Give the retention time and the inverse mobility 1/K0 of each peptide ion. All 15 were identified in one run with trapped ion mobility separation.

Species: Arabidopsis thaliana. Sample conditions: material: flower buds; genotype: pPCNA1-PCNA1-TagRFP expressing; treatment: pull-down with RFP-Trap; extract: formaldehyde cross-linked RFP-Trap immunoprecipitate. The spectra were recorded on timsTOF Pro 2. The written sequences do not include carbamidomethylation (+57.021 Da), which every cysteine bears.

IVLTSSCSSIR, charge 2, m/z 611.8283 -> 1/K0 0.914, RT 25.6 min
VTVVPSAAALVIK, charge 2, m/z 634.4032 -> 1/K0 0.924, RT 60.1 min
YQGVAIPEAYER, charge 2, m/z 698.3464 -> 1/K0 0.960, RT 36.2 min
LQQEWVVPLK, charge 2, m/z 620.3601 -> 1/K0 0.908, RT 53.6 min
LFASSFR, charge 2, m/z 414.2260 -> 1/K0 0.777, RT 31.3 min
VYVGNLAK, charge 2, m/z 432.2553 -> 1/K0 0.779, RT 21.3 min
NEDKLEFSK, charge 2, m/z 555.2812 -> 1/K0 0.864, RT 16.8 min
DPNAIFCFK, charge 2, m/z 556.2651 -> 1/K0 0.847, RT 52.9 min
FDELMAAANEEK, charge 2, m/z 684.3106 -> 1/K0 0.948, RT 32.6 min
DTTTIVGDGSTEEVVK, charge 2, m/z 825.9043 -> 1/K0 1.033, RT 29.9 min
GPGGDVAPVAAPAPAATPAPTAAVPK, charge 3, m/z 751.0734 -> 1/K0 1.053, RT 41.9 min
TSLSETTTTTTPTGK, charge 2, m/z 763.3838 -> 1/K0 0.993, RT 15.2 min
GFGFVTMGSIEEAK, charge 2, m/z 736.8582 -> 1/K0 0.993, RT 60.9 min
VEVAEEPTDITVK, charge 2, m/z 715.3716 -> 1/K0 0.953, RT 32.0 min
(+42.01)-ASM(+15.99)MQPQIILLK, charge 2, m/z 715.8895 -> 1/K0 1.013, RT 68.5 min